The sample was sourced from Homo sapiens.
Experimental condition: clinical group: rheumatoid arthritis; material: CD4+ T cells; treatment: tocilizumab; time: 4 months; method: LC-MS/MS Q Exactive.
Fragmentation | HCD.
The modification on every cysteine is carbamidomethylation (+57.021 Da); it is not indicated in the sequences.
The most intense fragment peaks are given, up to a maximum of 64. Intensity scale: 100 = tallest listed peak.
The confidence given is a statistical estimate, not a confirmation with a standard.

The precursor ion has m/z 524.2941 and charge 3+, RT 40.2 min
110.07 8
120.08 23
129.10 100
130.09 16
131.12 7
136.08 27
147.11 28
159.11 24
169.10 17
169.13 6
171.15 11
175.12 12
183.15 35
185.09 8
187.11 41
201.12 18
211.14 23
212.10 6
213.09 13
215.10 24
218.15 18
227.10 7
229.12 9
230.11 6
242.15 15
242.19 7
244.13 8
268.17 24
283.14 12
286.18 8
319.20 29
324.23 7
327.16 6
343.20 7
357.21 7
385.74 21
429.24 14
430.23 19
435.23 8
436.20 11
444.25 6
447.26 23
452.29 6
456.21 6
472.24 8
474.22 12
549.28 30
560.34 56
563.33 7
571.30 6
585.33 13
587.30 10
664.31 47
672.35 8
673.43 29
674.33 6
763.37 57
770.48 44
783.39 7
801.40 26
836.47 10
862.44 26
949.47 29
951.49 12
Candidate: VDIKDTEPLIQTAK
Conf.: 0.99
Error: -0.6 ppm
Residues the ladder does not order: V1-D2, I3-T6
Peak identities: 129.10 = y1-H2O | 130.09 = y1-NH3 | 147.11 = y1 | 187.11 = a2 | 201.12 = y2-NH3 | 215.10 = b2 | 218.15 = y2 | 319.20 = y3 | 324.23 = int PLI | 343.20 = int IQT | 357.21 = int DIK | 385.74 = y7++ | 429.24 = y4-H2O | 430.23 = y4-NH3 | 447.26 = y4 | 452.29 = int PLIQ | 472.24 = int DIKD | 474.22 = int KDTE | 560.34 = y5 | 672.35 = b6 | 673.43 = y6 | 770.48 = y7 | 783.39 = b7-H2O | 801.40 = b7